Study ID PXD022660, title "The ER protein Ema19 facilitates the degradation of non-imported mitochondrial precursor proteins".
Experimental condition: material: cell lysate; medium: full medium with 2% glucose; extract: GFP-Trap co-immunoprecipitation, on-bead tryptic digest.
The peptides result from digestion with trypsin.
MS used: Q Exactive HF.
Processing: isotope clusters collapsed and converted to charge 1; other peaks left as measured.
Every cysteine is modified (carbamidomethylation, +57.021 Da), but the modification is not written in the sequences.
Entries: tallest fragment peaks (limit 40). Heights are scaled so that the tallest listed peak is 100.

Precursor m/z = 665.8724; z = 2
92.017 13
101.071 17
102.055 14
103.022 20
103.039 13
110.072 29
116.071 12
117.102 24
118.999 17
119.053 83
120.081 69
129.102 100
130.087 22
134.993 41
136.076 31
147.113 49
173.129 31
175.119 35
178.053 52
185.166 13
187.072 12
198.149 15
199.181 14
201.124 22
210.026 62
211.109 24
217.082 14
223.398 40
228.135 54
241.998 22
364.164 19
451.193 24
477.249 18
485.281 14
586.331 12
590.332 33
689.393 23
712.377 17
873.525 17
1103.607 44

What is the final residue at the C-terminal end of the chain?
K (lysine).

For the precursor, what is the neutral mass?
It is 1329.730 Da, since (m/z − 1.00728) × 2 gives that value.

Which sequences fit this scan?
VQTEALVLLGCK
Chance of being right: 99%

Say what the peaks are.
129.102: y1-H2O; 228.135: b2; 147.113: y1; 1103.607: y10; 590.332: y5; 211.109: b2-NH3; 689.393: y6; 130.087: y1-NH3; 364.164: y3; 477.249: y4; 873.525: y8; 101.071: imm Q; 102.055: imm E

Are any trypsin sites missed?
No missed cleavages.

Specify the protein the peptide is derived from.
Peroxisomal 2,4-dienoyl-CoA reductase SPS19 [(3E)-enoyl-CoA-producing] (SPS19, P32573, Saccharomyces cerevisiae), residues 39 to 50.